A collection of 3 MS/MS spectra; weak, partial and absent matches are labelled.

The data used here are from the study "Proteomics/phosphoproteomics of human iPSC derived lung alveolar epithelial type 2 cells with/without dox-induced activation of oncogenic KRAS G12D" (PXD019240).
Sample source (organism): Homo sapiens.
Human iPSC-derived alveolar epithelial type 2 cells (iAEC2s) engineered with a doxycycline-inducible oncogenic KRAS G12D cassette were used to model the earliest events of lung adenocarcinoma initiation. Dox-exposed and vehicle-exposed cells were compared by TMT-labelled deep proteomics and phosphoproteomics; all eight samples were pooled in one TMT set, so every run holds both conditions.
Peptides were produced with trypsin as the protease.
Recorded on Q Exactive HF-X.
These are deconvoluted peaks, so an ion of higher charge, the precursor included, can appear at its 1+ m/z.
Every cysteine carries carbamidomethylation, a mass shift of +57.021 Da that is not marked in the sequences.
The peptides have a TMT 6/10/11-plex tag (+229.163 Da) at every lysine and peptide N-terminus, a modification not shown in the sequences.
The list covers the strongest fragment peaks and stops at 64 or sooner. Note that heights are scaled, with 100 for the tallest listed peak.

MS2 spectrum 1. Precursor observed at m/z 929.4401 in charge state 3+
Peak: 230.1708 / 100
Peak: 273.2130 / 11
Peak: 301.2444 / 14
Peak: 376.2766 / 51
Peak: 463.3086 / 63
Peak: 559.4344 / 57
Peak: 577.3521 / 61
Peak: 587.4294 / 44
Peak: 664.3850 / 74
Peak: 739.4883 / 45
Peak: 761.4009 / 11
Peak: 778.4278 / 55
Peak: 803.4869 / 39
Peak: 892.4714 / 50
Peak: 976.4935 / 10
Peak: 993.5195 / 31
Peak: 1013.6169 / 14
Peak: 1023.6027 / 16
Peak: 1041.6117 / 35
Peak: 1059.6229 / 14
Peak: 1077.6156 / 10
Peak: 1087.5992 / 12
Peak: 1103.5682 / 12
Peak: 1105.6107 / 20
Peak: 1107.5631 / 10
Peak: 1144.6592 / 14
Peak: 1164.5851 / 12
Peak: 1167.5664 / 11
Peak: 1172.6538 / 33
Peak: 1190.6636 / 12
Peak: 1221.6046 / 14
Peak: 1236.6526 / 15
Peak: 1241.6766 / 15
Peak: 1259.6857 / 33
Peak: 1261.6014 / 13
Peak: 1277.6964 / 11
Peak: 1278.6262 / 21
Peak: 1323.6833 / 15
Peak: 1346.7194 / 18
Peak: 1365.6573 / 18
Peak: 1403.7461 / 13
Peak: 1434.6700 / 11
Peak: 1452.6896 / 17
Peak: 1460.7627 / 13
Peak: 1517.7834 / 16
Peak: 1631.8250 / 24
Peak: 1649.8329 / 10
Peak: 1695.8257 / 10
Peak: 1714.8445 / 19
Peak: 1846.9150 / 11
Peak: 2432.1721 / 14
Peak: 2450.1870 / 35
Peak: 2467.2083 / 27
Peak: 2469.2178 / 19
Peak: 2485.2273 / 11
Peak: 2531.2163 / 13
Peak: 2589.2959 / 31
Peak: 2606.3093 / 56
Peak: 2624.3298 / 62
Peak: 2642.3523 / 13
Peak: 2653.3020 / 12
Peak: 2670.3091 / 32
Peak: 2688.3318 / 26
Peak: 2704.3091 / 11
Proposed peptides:
* KM[Oxidation]SGGS[Phospho]TMSSGGGNTNNSNSK (prob. 60%)
* KM[Oxidation]S[Phospho]GGSTMSSGGGNTNNSNSK (prob. 20%)
* KM[Oxidation]SGGST[Phospho]MSSGGGNTNNSNSK (prob. 15%)
Species: Homo sapiens
Peaks accounted for (first sequence):
Peak: 230.1708 / 100 "tag ion"
Peak: 273.2130 / 11 "unassigned"
Peak: 301.2444 / 14 "unassigned"
Peak: 376.2766 / 51 "y1"
Peak: 463.3086 / 63 "y2"
Peak: 559.4344 / 57 "a1"
Peak: 577.3521 / 61 "y3"
Peak: 587.4294 / 44 "b1"
Peak: 664.3850 / 74 "y4"
Peak: 739.4883 / 45 "unassigned"
Peak: 761.4009 / 11 "y5-NH3"
Peak: 778.4278 / 55 "y5"
Peak: 803.4869 / 39 "b3-H2O"
Peak: 892.4714 / 50 "y6"
Peak: 976.4935 / 10 "y7-NH3"
Peak: 993.5195 / 31 "y7"
Peak: 1013.6169 / 14 "unassigned"
Peak: 1023.6027 / 16 "unassigned"
Peak: 1041.6117 / 35 "unassigned"
Peak: 1059.6229 / 14 "unassigned"
Peak: 1077.6156 / 10 "unassigned"
Peak: 1087.5992 / 12 "unassigned"
Peak: 1103.5682 / 12 "unassigned"
Peak: 1105.6107 / 20 "b7-H3PO4"
Peak: 1107.5631 / 10 "y8"
Peak: 1144.6592 / 14 "unassigned"
Peak: 1164.5851 / 12 "y9"
Peak: 1167.5664 / 11 "unassigned"
Peak: 1172.6538 / 33 "unassigned"
Peak: 1190.6636 / 12 "unassigned"
Peak: 1221.6046 / 14 "y10"
Peak: 1236.6526 / 15 "b8-H3PO4"
Peak: 1241.6766 / 15 "unassigned"
Peak: 1259.6857 / 33 "unassigned"
Peak: 1261.6014 / 13 "y11-NH3"
Peak: 1277.6964 / 11 "unassigned"
Peak: 1278.6262 / 21 "y11"
Peak: 1323.6833 / 15 "b9-H3PO4"
Peak: 1346.7194 / 18 "unassigned"
Peak: 1365.6573 / 18 "y12"
Peak: 1403.7461 / 13 "unassigned"
Peak: 1434.6700 / 11 "y13-H2O"
Peak: 1452.6896 / 17 "y13"
Peak: 1460.7627 / 13 "unassigned"
Peak: 1517.7834 / 16 "unassigned"
Peak: 1631.8250 / 24 "unassigned"
Peak: 1649.8329 / 10 "unassigned"
Peak: 1695.8257 / 10 "b14-H3PO4"
Peak: 1714.8445 / 19 "unassigned"
Peak: 1846.9150 / 11 "unassigned"
Peak: 2432.1721 / 14 "unassigned"
Peak: 2450.1870 / 35 "unassigned"
Peak: 2467.2083 / 27 "unassigned"
Peak: 2469.2178 / 19 "unassigned"
Peak: 2485.2273 / 11 "unassigned"
Peak: 2531.2163 / 13 "unassigned"
Peak: 2589.2959 / 31 "unassigned"
Peak: 2606.3093 / 56 "unassigned"
Peak: 2624.3298 / 62 "unassigned"
Peak: 2642.3523 / 13 "unassigned"
Peak: 2653.3020 / 12 "unassigned"
Peak: 2670.3091 / 32 "unassigned"
Peak: 2688.3318 / 26 "unassigned"
Peak: 2704.3091 / 11 "unassigned"

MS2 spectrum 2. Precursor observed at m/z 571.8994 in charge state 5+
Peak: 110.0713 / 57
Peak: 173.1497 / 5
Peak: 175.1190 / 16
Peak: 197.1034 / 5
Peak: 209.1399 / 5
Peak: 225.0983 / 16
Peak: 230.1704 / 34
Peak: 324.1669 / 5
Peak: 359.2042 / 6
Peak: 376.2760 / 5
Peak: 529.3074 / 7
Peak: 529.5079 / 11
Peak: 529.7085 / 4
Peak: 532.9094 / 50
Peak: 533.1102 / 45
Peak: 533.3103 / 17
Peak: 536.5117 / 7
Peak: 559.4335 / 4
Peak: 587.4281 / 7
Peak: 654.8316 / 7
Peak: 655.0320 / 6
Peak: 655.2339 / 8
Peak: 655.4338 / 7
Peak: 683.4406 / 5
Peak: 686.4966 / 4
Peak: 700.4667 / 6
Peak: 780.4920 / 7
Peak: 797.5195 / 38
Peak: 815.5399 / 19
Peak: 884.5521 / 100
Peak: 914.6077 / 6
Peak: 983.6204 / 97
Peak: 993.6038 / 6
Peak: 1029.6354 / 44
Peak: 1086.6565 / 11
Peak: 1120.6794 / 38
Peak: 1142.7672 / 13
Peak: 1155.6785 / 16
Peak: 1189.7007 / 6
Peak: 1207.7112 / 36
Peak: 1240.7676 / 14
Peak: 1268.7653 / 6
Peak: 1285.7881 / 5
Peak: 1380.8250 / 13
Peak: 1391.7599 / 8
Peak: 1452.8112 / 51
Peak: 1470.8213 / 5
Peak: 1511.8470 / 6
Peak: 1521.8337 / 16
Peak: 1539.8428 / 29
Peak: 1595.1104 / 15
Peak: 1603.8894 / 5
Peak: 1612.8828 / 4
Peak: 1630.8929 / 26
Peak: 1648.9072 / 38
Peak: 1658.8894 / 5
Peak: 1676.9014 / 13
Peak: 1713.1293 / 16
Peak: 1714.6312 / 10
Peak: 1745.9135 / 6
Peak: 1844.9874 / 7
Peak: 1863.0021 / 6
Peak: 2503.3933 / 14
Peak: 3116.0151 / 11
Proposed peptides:
* KVEVDGS[Phospho]LS[Phospho]DSHVSPPAKR (prob. 85%)
* KVEVDGS[Phospho]LSDS[Phospho]HVSPPAKR (prob. 15%)
PTMs: phosphorylation on S7 and phosphorylation on S9
Error: +0.2 ppm
Cleavages seen: 13 of 18
Species: Homo sapiens
Peaks accounted for (first sequence):
Peak: 110.0713 / 57 "Imm-H"
Peak: 173.1497 / 5 "unassigned"
Peak: 175.1190 / 16 "y1"
Peak: 197.1034 / 5 "internal SH-CO"
Peak: 209.1399 / 5 "unassigned"
Peak: 225.0983 / 16 "internal SH"
Peak: 230.1704 / 34 "tag ion"
Peak: 324.1669 / 5 "internal SHV"
Peak: 359.2042 / 6 "unassigned"
Peak: 376.2760 / 5 "unassigned"
Peak: 529.3074 / 7 "unassigned"
Peak: 529.5079 / 11 "unassigned"
Peak: 529.7085 / 4 "unassigned"
Peak: 532.9094 / 50 "unassigned"
Peak: 533.1102 / 45 "unassigned"
Peak: 533.3103 / 17 "unassigned"
Peak: 536.5117 / 7 "unassigned"
Peak: 559.4335 / 4 "a1"
Peak: 587.4281 / 7 "b1"
Peak: 654.8316 / 7 "unassigned"
Peak: 655.0320 / 6 "unassigned"
Peak: 655.2339 / 8 "unassigned"
Peak: 655.4338 / 7 "unassigned"
Peak: 683.4406 / 5 "y4-NH3"
Peak: 686.4966 / 4 "b2"
Peak: 700.4667 / 6 "y4"
Peak: 780.4920 / 7 "y5-NH3"
Peak: 797.5195 / 38 "y5"
Peak: 815.5399 / 19 "b3"
Peak: 884.5521 / 100 "y6"
Peak: 914.6077 / 6 "b4"
Peak: 983.6204 / 97 "y7"
Peak: 993.6038 / 6 "unassigned"
Peak: 1029.6354 / 44 "b5"
Peak: 1086.6565 / 11 "b6"
Peak: 1120.6794 / 38 "y8"
Peak: 1142.7672 / 13 "unassigned"
Peak: 1155.6785 / 16 "b7-H3PO4"
Peak: 1189.7007 / 6 "y9-H2O"
Peak: 1207.7112 / 36 "y9"
Peak: 1240.7676 / 14 "unassigned"
Peak: 1268.7653 / 6 "b8-H3PO4"
Peak: 1285.7881 / 5 "unassigned"
Peak: 1380.8250 / 13 "unassigned"
Peak: 1391.7599 / 8 "y11-H3PO4"
Peak: 1452.8112 / 51 "unassigned"
Peak: 1470.8213 / 5 "unassigned"
Peak: 1511.8470 / 6 "unassigned"
Peak: 1521.8337 / 16 "unassigned"
Peak: 1539.8428 / 29 "unassigned"
Peak: 1595.1104 / 15 "unassigned"
Peak: 1603.8894 / 5 "unassigned"
Peak: 1612.8828 / 4 "unassigned"
Peak: 1630.8929 / 26 "unassigned"
Peak: 1648.9072 / 38 "unassigned"
Peak: 1658.8894 / 5 "unassigned"
Peak: 1676.9014 / 13 "unassigned"
Peak: 1713.1293 / 16 "unassigned"
Peak: 1714.6312 / 10 "unassigned"
Peak: 1745.9135 / 6 "unassigned"
Peak: 1844.9874 / 7 "unassigned"
Peak: 1863.0021 / 6 "unassigned"
Peak: 2503.3933 / 14 "unassigned"
Peak: 3116.0151 / 11 "unassigned"

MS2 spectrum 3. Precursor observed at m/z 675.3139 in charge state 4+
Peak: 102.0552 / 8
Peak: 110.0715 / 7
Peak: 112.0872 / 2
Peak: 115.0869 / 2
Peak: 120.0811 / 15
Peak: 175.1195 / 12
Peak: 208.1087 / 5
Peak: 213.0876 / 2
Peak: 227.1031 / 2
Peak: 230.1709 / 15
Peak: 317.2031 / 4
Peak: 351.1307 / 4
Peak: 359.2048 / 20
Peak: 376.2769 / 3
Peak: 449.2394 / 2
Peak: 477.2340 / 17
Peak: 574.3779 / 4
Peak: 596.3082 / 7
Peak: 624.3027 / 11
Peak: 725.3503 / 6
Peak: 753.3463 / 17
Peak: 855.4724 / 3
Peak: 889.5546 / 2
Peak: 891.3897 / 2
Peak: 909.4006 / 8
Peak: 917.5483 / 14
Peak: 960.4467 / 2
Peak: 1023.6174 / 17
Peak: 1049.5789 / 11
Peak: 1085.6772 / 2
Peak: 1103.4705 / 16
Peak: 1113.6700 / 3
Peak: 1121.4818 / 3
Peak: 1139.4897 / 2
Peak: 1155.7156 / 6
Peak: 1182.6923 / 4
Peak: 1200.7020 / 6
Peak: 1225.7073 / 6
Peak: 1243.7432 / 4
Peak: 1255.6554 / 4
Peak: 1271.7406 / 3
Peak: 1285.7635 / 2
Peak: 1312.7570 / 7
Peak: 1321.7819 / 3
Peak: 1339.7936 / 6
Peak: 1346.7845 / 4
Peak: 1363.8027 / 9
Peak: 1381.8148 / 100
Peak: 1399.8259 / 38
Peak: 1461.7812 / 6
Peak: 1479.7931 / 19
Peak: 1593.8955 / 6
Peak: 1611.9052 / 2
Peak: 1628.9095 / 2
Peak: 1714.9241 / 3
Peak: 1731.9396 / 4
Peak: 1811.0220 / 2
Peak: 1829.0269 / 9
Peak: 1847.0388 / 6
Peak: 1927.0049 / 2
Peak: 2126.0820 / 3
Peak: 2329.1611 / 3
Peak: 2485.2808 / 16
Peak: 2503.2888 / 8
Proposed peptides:
* SCFESS[Phospho]PDPELKSRT[Phospho]PSR (prob. 55%)
* SCFESS[Phospho]PDPELKS[Phospho]RTPSR (prob. 25%)
* SCFES[Phospho]SPDPELKSRT[Phospho]PSR (prob. 10%)
* SCFES[Phospho]SPDPELKS[Phospho]RTPSR (prob. 5%)
Species: Homo sapiens
Peaks accounted for (first sequence):
Peak: 102.0552 / 8 "Imm-E"
Peak: 110.0715 / 7 "unassigned"
Peak: 112.0872 / 2 "Imm-R-NH3"
Peak: 115.0869 / 2 "unassigned"
Peak: 120.0811 / 15 "Imm-F"
Peak: 175.1195 / 12 "y1"
Peak: 208.1087 / 5 "unassigned"
Peak: 213.0876 / 2 "internal PD"
Peak: 227.1031 / 2 "internal PE"
Peak: 230.1709 / 15 "tag ion"
Peak: 317.2031 / 4 "b1"
Peak: 351.1307 / 4 "unassigned"
Peak: 359.2048 / 20 "y3"
Peak: 376.2769 / 3 "unassigned"
Peak: 449.2394 / 2 "a2"
Peak: 477.2340 / 17 "b2"
Peak: 574.3779 / 4 "unassigned"
Peak: 596.3082 / 7 "a3"
Peak: 624.3027 / 11 "b3"
Peak: 725.3503 / 6 "a4"
Peak: 753.3463 / 17 "b4"
Peak: 855.4724 / 3 "unassigned"
Peak: 889.5546 / 2 "unassigned"
Peak: 891.3897 / 2 "unassigned"
Peak: 909.4006 / 8 "b6-H3PO4"
Peak: 917.5483 / 14 "unassigned"
Peak: 960.4467 / 2 "unassigned"
Peak: 1023.6174 / 17 "unassigned"
Peak: 1049.5789 / 11 "unassigned"
Peak: 1085.6772 / 2 "unassigned"
Peak: 1103.4705 / 16 "unassigned"
Peak: 1113.6700 / 3 "unassigned"
Peak: 1121.4818 / 3 "b8-H3PO4"
Peak: 1139.4897 / 2 "unassigned"
Peak: 1155.7156 / 6 "y8-H3PO4"
Peak: 1182.6923 / 4 "unassigned"
Peak: 1200.7020 / 6 "unassigned"
Peak: 1225.7073 / 6 "unassigned"
Peak: 1243.7432 / 4 "unassigned"
Peak: 1255.6554 / 4 "unassigned"
Peak: 1271.7406 / 3 "unassigned"
Peak: 1285.7635 / 2 "unassigned"
Peak: 1312.7570 / 7 "unassigned"
Peak: 1321.7819 / 3 "unassigned"
Peak: 1339.7936 / 6 "unassigned"
Peak: 1346.7845 / 4 "unassigned"
Peak: 1363.8027 / 9 "unassigned"
Peak: 1381.8148 / 100 "y10-H3PO4"
Peak: 1399.8259 / 38 "unassigned"
Peak: 1461.7812 / 6 "y10-H2O"
Peak: 1479.7931 / 19 "y10"
Peak: 1593.8955 / 6 "y12-H3PO4"
Peak: 1611.9052 / 2 "unassigned"
Peak: 1628.9095 / 2 "unassigned"
Peak: 1714.9241 / 3 "unassigned"
Peak: 1731.9396 / 4 "unassigned"
Peak: 1811.0220 / 2 "unassigned"
Peak: 1829.0269 / 9 "unassigned"
Peak: 1847.0388 / 6 "unassigned"
Peak: 1927.0049 / 2 "unassigned"
Peak: 2126.0820 / 3 "unassigned"
Peak: 2329.1611 / 3 "unassigned"
Peak: 2485.2808 / 16 "unassigned"
Peak: 2503.2888 / 8 "unassigned"